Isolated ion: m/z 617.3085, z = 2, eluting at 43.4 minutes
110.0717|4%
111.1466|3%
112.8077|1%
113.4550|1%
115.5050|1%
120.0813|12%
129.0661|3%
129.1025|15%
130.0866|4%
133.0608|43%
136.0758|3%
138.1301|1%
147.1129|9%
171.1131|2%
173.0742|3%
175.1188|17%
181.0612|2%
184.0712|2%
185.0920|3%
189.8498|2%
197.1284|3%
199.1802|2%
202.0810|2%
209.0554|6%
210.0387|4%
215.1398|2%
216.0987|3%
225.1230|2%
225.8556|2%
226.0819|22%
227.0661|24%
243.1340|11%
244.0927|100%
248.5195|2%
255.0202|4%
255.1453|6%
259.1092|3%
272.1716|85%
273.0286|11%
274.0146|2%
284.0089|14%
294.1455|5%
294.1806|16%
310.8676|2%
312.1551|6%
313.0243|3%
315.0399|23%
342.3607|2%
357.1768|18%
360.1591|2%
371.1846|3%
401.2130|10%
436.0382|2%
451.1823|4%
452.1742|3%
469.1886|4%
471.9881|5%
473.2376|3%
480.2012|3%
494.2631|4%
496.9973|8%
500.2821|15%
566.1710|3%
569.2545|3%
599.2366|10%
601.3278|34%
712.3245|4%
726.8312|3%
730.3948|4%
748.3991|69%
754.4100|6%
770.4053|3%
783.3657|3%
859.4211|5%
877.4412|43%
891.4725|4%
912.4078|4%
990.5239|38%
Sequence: DQLEFTVEPR
Assignment confidence: 0.99
Next best: -
Chemical formula: C54H84N14O19
Calculated monoisotopic mass: 1232.6037 Da
Mass error: -1.0 ppm
Cleavages seen: 8 of 9
Protein match: Reticulon-2 (RTN2, O75298)
Location: 260-269
Order taken from the database: D1-Q2
Identified fragments:
m/z 175.1188: y1
m/z 272.1716: y2
m/z 401.2130: y3
m/z 500.2821: y4
m/z 601.3278: y5
m/z 748.3991: y6
m/z 877.4412: y7
m/z 990.5239: y8
m/z 244.0927: b2
m/z 357.1768: b3
m/z 255.1453: y2-NH3
m/z 730.3948: y6-H2O
m/z 226.0819: b2-H2O
m/z 227.0661: b2-NH3
m/z 469.1886: b4-NH3
m/z 216.0987: a2
m/z 215.1398: int(LE-CO)
m/z 225.1230: int(LE-H2O)
m/z 243.1340: int(LE)
m/z 120.0813: imm. F

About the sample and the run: The sample is from Homo sapiens. Fragmentation method: HCD.